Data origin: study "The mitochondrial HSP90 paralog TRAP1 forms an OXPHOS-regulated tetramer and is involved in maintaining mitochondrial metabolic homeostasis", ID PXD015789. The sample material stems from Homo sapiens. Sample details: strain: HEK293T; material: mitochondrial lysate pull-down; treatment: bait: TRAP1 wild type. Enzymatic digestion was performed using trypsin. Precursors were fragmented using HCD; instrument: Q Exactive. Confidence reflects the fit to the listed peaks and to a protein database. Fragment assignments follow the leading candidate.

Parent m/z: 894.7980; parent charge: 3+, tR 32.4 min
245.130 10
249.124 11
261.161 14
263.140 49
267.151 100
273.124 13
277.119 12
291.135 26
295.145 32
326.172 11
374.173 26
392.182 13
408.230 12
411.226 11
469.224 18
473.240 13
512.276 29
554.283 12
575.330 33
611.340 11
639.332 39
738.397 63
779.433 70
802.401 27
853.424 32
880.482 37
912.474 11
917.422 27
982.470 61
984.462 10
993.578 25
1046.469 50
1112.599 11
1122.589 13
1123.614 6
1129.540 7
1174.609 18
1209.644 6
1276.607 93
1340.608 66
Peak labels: 411.226 = y3+; 512.276 = y4+; 611.340 = y5+; 779.433 = y7+; 880.482 = y8+; 993.578 = y9+; 1122.589 = y10+; 1209.644 = y11+; 291.135 = b2+; 392.182 = b3+; 1174.609 = b10+; 273.124 = b2-H2O+; 374.173 = b3-H2O+; 473.240 = b4-H2O+; 263.140 = a2+; 326.172 = int. PEV; 554.283 = int. PEVID
Suggested sequence: [Acetyl]-TFTVTEKPEVIDASELTPAVTTYK - 40%